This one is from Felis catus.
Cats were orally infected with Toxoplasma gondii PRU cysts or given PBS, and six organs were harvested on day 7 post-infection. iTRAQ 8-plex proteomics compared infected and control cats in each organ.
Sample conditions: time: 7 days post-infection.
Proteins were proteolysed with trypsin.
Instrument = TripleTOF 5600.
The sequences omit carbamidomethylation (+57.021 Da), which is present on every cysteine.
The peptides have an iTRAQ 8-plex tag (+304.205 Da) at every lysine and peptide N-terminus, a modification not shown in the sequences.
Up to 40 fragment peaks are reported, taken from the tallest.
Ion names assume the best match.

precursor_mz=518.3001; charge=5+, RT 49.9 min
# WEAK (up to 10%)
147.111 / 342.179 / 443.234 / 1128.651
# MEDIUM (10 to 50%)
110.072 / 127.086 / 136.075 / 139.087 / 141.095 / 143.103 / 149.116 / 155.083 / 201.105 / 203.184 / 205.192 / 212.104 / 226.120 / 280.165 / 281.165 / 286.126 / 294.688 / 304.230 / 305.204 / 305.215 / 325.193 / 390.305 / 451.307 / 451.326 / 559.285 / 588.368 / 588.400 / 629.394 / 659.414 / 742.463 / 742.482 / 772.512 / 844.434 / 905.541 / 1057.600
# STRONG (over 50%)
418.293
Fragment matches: 451.326 is y1+ +K | 588.368 is y2+ +H | 294.688 is y2++ | 659.414 is y3+ +A | 772.512 is y4+ +L | 1057.600 is y7+ +GPM | 1128.651 is y8+ +A | 418.293 is b1+ +I | 629.394 is b3+ +PN | 742.482 is b4+ +I | 905.541 is b5+ +Y | 390.305 is a1+ | 127.086 is int(GP-CO) | 155.083 is int(GP) | 212.104 is int(PN) | 226.120 is int(AGP) | 559.285 is int(PNIYA) | 110.072 is imm(H) | 136.075 is imm(Y) | 305.215 is intact tag
Peptide call: IPNIYAIGDVVAGPMLAHK, probability 99%
Modified residues: only the fixed ones; Monoisotopic mass: 2586.4817 Da; Mass error: -6.8 ppm; Matched intensity: 62%; Bond coverage: 10 of 18; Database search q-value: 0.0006; Protein's organism: Felis catus; Measured neutral mass: 2586.464 Da